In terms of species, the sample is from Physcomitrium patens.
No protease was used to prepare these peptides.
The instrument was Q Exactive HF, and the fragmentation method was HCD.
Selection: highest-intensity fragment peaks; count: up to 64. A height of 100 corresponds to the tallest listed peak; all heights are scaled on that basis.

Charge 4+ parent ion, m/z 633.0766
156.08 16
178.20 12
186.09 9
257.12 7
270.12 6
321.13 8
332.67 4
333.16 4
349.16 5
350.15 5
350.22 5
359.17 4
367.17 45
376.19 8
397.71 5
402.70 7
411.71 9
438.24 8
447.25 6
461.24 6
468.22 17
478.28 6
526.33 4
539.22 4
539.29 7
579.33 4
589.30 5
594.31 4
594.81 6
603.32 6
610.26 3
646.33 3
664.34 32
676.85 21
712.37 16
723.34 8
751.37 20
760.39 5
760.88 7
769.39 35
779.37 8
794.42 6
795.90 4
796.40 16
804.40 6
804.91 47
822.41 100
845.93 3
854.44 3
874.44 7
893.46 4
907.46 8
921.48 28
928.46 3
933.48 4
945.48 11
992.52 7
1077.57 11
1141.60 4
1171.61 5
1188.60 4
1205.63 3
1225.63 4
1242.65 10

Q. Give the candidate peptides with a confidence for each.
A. VLHQTGDAVANAFQGLKDPVTPNH
P(correct): 0.99

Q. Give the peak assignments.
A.
156.08  y1
186.09  int(AN)
257.12  int(ANA)
270.12  y2
332.67  y6²⁺
333.16  int(NAF)
349.16  y3-H2O
350.15  y3-NH3
350.22  b3
367.17  y3
376.19  b7²⁺
402.70  b8-H2O²⁺
411.71  b8²⁺
461.24  b9²⁺
468.22  y4
478.28  b4
539.29  y10²⁺
579.33  b5
589.30  b12²⁺
594.31  y11-H2O²⁺
594.81  y11-NH3²⁺
603.32  y11²⁺
646.33  y6-H2O
664.34  y6
676.85  y12²⁺
712.37  y13²⁺
751.37  b7
760.39  y14-H2O²⁺
760.88  y14-NH3²⁺
769.39  y14²⁺
779.37  y7
794.42  a8
795.90  y15-H2O²⁺
796.40  y15-NH3²⁺
804.40  b8-H2O
804.91  y15²⁺
822.41  b8
845.93  y16-NH3²⁺
854.44  y16²⁺
907.46  y8
921.48  b9
933.48  b18²⁺
992.52  b10
1077.57  y10
1188.60  y11-NH3
1205.63  y11

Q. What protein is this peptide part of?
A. Uncharacterized protein (LOC112289949, A9SU24), residues 185 to 208.

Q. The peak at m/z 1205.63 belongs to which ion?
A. m/z 1205.63, ion y11, the last 11 residues (QGLKDPVTPNH), charge 1+.

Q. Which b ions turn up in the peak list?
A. b3, b4, b5, b7, b8, b9, b10, b12 and b18.

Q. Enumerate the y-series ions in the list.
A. y1, y2, y3, y4, y6, y7, y8, y10, y11, y12, y13, y14, y15 and y16.